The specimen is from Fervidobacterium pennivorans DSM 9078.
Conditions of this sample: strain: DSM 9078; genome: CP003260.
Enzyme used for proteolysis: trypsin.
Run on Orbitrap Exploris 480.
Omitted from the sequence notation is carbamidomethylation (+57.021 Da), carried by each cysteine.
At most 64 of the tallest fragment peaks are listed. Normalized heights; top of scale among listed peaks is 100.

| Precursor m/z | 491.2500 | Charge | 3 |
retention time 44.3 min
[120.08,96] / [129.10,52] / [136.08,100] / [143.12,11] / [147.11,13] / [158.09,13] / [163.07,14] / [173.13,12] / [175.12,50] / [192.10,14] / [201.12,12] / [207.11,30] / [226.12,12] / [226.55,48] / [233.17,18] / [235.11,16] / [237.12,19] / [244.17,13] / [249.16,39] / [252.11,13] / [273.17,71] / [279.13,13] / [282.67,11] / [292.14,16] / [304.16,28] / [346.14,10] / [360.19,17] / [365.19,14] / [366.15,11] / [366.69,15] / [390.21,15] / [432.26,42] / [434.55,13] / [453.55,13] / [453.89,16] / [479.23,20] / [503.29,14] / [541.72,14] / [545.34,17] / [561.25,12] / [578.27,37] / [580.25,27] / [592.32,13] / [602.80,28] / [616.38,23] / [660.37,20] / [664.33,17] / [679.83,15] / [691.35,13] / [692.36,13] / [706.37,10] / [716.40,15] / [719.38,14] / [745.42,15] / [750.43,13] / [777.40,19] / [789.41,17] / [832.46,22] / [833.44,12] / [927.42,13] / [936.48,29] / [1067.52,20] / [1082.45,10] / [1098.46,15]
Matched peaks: 120.08: imm F, 143.12: a2, 158.09: y1-NH3, 175.12: y1, 273.17: y4++, 292.14: internal-GPH, 304.16: y2, 432.26: y3, 434.55: y10+++, 453.55: y11+++, 453.89: y11+++ 13C, 545.34: y4, 602.80: y9++, 660.37: y5, 679.83: y11++, 789.41: y6, 936.48: y7, 1067.52: y8
Plausible peptides:
1. IGPHMFEDLKER (99%)
Molecular formula: C65H102N18O19S
Calculated monoisotopic mass: 1470.7289 Da
Error: -0.5 ppm
Explained intensity: 37%
Backbone bonds with an ion: 11 of 11
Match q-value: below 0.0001
Protein's organism: Fervidobacterium pennivorans
Measured neutral mass: 1470.728 Da
Order not fixed by the main ion series: none